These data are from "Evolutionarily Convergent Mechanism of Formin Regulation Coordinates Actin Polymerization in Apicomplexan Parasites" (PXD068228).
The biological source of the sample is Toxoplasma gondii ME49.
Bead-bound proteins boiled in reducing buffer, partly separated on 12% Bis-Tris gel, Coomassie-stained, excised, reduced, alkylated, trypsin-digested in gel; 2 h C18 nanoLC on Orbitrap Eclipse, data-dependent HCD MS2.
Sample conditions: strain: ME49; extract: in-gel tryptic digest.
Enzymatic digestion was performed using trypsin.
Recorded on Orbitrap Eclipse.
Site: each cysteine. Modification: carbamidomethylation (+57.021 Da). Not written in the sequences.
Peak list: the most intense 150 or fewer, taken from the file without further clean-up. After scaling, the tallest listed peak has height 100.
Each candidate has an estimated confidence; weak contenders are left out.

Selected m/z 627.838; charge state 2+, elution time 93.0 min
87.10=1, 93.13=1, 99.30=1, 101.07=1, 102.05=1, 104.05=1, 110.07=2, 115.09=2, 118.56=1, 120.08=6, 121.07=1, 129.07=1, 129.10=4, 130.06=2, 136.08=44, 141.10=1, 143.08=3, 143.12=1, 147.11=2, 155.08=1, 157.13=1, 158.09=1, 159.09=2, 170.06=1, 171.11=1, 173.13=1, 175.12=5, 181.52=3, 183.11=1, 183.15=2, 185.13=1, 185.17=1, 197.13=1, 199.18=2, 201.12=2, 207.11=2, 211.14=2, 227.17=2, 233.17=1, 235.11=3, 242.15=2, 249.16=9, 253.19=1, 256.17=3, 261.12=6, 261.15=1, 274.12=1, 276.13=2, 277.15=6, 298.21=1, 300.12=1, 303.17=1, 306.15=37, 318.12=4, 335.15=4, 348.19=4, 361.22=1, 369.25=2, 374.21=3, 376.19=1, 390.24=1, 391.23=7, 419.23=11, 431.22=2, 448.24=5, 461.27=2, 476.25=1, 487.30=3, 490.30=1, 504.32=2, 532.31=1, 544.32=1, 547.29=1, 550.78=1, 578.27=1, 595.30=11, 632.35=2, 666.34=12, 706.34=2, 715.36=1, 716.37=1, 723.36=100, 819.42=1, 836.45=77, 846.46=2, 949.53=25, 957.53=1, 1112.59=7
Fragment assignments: y1 +R 175.12; y2 +C 335.15; y3 +L 448.24; y4 +F 595.30; y5 +A 666.34; y6 +G 723.36; y7 +L 836.45; y8 +L 949.53; y9 +Y 1112.59; b2 +AA 143.08; b3 +Y 306.15; b4 +L 419.23; b5 +L 532.31; y1-NH3 158.09; y2-NH3 318.12; y4-NH3 578.27; y7-NH3 819.42; a2 115.09; a4 391.23; a5 504.32; int. GA-CO 101.07; int. GA 129.07; int. LG-CO 143.12; int. LG 171.11; int. LL-CO 199.18; int. AY-CO 207.11; int. LL 227.17; int. AY 235.11; int. LGA 242.15; int. YL-CO 249.16; int. LC 274.12; int. GAF 276.13; int. YL 277.15; int. AYL 348.19; int. YLL 390.24; int. AYLL 461.27; imm F 120.08; imm Y 136.08
Assignment: AAYLLGAFLCR
Assignment confidence: 99%
Modifications: only the fixed ones
Calculated mass: 1253.6591 Da
Protein: Transcription initiation factor TFIID complex subunit TAF6 (TAF6, S8GV22)
Protein's organism: Toxoplasma gondii